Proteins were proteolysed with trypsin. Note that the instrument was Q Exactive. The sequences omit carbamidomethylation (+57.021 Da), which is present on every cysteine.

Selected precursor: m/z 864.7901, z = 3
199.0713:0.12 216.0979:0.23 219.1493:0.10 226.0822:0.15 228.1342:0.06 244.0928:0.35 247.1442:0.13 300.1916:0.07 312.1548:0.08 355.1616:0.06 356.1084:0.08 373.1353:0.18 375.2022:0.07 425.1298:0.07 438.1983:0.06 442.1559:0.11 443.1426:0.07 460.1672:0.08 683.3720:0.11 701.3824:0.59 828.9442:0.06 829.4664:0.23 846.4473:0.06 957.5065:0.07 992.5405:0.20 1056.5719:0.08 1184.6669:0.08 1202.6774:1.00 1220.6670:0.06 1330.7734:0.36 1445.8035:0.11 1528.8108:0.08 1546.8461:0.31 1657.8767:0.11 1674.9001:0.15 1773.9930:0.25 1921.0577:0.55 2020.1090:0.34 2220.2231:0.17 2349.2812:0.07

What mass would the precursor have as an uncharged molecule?
Taking the proton mass 1.00728 off the m/z and then multiplying by 3 gives 2591.348 Da.

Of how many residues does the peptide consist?
22 residues long.

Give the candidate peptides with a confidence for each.
NEESLVFVQTDKPIYKPEQTVK (confidence 99%)

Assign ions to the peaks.
y6	701.38
y8	992.54
y10	1202.68
y11	1330.77
y12	1445.80
y13	1546.85
y14	1674.90
y16	1921.06
y17	2020.11
y19	2220.22
y20	2349.28
b2	244.09
b3	373.14
b4	460.17
y6-H2O	683.37
y10-H2O	1184.67
y14-NH3	1657.88
y14-H2O++	828.94
b2-H2O	226.08
b3-NH3	356.11
b4-H2O	442.16
b4-NH3	443.14
a2	216.10
internal-VF-CO	219.15
internal-VQ	228.13
internal-VF	247.14
internal-SLV	300.19
internal-PEQ	355.16
internal-FVQ	375.20

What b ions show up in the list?
b2, b3 and b4.

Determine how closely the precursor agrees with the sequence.
The calculated m/z equals 864.7900; accordingly, the error equals +0.1 ppm.

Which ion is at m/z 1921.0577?
m/z: 1921.0577 | Ion: y16 | Description: the last 16 residues (FVQTDKPIYKPEQTVK), charge 1+